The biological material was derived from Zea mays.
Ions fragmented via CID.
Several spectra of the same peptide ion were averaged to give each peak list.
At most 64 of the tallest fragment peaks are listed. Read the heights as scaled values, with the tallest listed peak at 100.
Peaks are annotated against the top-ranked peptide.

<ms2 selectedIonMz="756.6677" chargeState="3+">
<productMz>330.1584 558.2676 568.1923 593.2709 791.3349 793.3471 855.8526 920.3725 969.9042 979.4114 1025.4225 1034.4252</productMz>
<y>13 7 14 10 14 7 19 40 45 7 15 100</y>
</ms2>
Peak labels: 1034.4252 [y18^2], 969.9042 [y17^2], 920.3725 [y16^2], 855.8526 [y15^2], 1025.4225 [y18-H2O^2], 791.3349 [y14^2], 330.1584 [b3], 593.2709 [y5], 979.4114 [y9], 558.2676 [b5], 793.3471 [y7]
Assignment: TVEVEEEEESKGEEATEESK
Confidence in the match: 0.90
Modifications: none
Molecular formula: C91H146N22O45
Calculated monoisotopic mass: 2266.9812 Da
Share of listed intensity explained: 95%
Bond coverage: 8 of 19